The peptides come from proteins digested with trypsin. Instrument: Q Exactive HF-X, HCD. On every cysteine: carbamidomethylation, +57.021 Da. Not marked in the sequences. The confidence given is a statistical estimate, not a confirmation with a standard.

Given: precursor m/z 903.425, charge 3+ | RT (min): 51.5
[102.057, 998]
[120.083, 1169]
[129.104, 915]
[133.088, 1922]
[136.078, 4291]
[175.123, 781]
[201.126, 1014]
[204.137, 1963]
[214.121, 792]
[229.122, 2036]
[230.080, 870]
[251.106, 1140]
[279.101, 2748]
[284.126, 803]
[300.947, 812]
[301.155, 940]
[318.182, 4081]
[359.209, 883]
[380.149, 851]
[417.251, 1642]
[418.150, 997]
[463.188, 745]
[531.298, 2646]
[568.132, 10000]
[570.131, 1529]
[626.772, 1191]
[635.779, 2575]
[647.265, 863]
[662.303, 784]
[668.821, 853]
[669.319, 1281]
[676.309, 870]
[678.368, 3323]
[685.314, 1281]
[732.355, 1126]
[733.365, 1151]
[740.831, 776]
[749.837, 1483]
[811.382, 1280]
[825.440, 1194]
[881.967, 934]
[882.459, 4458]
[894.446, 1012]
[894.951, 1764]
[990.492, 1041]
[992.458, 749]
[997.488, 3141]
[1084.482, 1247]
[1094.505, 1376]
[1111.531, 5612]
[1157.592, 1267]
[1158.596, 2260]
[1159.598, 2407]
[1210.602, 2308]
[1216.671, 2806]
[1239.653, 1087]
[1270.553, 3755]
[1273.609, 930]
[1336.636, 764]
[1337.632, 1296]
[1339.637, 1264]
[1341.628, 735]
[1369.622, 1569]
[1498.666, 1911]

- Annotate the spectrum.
  imm. E at 102.057, imm. F at 120.083, y1-H2O at 129.104, imm. Y at 136.078, int(EV-CO) at 201.126, y2 at 204.137, int(VN) at 214.121, int(EV) at 229.122, int(ND) at 230.080, a2 at 251.106, b2 at 279.101, y3-NH3 at 301.155, y3 at 318.182, b3 at 380.149, y4 at 417.251, b4-H2O at 463.188, y5 at 531.298, b11-H2O(2+) at 626.772, b11(2+) at 635.779, b12-H2O(2+) at 676.309, y6 at 678.368, b12(2+) at 685.314, b13-H2O(2+) at 740.831, b13(2+) at 749.837, y7 at 825.440, y8 at 882.459, y9 at 997.488, b9 at 1084.482, y10-NH3 at 1094.505, y10 at 1111.531, y11 at 1210.602, b11 at 1270.553, y12 at 1339.637, a12 at 1341.628, b12 at 1369.622, b13 at 1498.666

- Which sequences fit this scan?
  * YDTTQGRFDGEVEVNDGFFNVNGK - 0.99

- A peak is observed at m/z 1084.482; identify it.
  m/z 1084.482 is assigned as b9, that is, the first 9 residues (YDTTQGRFD), charge 1+.

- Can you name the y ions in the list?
  y2, y3, y4, y5, y6, y7, y8, y9, y10, y11 and y12.

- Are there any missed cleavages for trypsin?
  The sequence shows 1: after R7.